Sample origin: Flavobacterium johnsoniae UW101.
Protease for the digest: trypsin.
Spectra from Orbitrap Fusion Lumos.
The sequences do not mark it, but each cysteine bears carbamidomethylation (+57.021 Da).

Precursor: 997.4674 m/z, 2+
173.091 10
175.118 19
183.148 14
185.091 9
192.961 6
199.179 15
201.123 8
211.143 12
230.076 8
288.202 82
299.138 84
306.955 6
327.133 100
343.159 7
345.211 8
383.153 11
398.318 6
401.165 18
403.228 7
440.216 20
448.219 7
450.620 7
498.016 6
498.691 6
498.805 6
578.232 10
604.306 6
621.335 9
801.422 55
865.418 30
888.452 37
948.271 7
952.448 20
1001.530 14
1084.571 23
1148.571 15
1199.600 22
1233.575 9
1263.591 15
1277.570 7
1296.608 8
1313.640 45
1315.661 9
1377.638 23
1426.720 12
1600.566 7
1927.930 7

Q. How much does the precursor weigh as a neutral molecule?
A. With 1.00728 as the proton mass, (m/z − 1.00728) × 2 = 1992.920 Da.

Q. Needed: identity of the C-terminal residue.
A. That is arginine (R).

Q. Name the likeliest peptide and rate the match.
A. YYLINDM(+15.99)LSPM(+15.99)FADLR (confidence 0.99)

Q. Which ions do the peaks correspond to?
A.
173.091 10 unassigned
175.118 19 y1
183.148 14 unassigned
185.091 9 internal SP
192.961 6 unassigned
199.179 15 unassigned
201.123 8 internal LS
211.143 12 unassigned
230.076 8 internal ND
288.202 82 y2
299.138 84 a2
306.955 6 unassigned
327.133 100 b2
343.159 7 internal IND
345.211 8 unassigned
383.153 11 unassigned
398.318 6 unassigned
401.165 18 unassigned
403.228 7 y3
440.216 20 b3
448.219 7 unassigned
450.620 7 unassigned
498.016 6 unassigned
498.691 6 unassigned
498.805 6 unassigned
578.232 10 unassigned
604.306 6 y5-NH3
621.335 9 y5
801.422 55 y7-CH4SO
865.418 30 y7
888.452 37 y8-CH4SO
948.271 7 unassigned
952.448 20 y8
1001.530 14 unassigned
1084.571 23 unassigned
1148.571 15 y10-CH4SO
1199.600 22 unassigned
1233.575 9 unassigned
1263.591 15 y11-CH4SO
1277.570 7 unassigned
1296.608 8 unassigned
1313.640 45 unassigned
1315.661 9 unassigned
1377.638 23 y12-CH4SO
1426.720 12 unassigned
1600.566 7 unassigned
1927.930 7 unassigned